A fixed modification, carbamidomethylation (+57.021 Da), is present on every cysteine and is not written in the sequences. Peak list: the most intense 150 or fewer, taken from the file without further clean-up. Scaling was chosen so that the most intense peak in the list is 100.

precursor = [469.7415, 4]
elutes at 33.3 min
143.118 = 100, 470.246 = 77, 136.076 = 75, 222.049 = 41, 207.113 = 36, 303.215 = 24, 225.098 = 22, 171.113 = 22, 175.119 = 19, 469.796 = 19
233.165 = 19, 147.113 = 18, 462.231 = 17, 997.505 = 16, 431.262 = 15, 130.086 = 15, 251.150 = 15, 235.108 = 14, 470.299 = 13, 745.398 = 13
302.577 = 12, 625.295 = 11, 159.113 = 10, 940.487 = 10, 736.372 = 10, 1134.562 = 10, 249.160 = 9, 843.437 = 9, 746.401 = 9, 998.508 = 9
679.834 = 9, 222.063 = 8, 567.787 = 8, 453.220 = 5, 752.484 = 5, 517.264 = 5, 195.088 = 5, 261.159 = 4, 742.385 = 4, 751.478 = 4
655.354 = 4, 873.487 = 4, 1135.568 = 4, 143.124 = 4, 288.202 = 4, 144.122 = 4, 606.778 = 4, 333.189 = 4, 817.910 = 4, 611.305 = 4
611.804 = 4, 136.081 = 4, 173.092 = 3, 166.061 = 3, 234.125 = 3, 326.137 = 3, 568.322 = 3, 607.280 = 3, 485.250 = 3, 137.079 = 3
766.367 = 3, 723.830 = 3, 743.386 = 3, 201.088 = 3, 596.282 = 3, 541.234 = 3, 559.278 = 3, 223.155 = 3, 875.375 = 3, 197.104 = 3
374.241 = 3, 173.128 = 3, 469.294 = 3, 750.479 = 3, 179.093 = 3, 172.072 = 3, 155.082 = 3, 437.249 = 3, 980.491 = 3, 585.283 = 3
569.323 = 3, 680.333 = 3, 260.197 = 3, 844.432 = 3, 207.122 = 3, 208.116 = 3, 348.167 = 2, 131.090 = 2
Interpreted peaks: y1+ +K = 147.11; y2+ +I = 260.20; y3+ +N = 374.24; y4+ +G = 431.26; y5+ +H = 568.32; y8+ +TSS = 843.44; y9+ +P = 940.49; y10+ +G = 997.51; y13++ +HSH = 679.83; y14++ +L = 736.37; y15++ +Y = 817.91; b2+ +GI = 171.11; b6+ = 655.35; b7+ +S = 742.39; b10++ +HGP = 517.26; b11+ +T = 1134.56; b11++ = 567.79; b12++ +S = 611.31; y1-NH3+ = 130.09; y9-NH3++ = 462.23; y10-NH3+ = 980.49; y11-NH3++ = 559.28; a2+ = 143.12; int(GP) = 155.08; int(GN) = 172.07; int(HG) = 195.09; int(HS-CO) = 197.10; int(AY-CO) = 207.11; int(LH-CO) = 223.16; int(HS) = 225.10; int(AY) = 235.11; int(LH) = 251.15; int(AYLH) = 485.25; immonium Y = 136.08; y1-NH3+ M+1 = 131.09; immonium Y M+1 = 137.08; a2+ M+1 = 144.12; int(AY-CO) M+1 = 208.12; b12++ M+1 = 611.80; y13++ M+1 = 680.33; b7+ M+1 = 743.39; y10+ M+1 = 998.51; b11+ M+1 = 1135.57
Leading candidate: GIAYLHSHGPTSSHGNIK
Chance of being right: 99%
Mods: none
Calculated mass: 1874.9387 Da
Bonds covered: 16 of 17
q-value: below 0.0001
From protein: Inactive receptor kinase RLK902 family (KK1_036390, A0A151RI10)
Residues: 217-234
Measured neutral mass: 1874.937 Da
Stretches of unproven order: G1-I2

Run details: The biological source of the sample is Cajanus cajan. Sample details: material: leaf. The proteins were cleaved with trypsin. Mass spectrometer: Q Exactive HF.